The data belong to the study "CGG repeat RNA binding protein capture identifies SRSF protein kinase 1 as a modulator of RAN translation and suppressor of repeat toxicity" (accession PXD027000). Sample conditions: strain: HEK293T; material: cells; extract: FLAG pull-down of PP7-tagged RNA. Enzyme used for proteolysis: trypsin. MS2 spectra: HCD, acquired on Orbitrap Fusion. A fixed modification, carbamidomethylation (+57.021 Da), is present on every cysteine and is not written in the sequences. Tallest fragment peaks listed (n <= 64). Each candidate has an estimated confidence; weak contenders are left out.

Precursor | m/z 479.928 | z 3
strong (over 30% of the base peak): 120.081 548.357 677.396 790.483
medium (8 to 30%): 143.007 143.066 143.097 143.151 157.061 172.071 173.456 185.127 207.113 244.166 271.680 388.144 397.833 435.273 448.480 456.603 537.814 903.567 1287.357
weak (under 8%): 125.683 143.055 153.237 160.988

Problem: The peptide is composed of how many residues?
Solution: 12 residues in total.

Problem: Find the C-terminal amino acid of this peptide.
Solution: Arginine, symbol R.

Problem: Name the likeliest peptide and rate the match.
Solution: FSEGNILELLHR[+10.0083]
Est. probability: 99%

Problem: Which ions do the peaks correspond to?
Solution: 120.081 = F immonium | 677.396 = y5 | 790.483 = y6 | 548.357 = y4 | 435.273 = y3 | 207.113 = a2 | 903.567 = y7 | 537.814 = y9(2+) | 185.127 = y1 | 172.071 = int(GN)

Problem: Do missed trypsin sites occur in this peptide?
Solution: No.

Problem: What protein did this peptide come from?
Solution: Condensin complex subunit 3 (NCAPG, Q9BPX3), residues 276 to 287.

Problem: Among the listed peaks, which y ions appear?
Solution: y1, y3, y4, y5, y6, y7 and y9.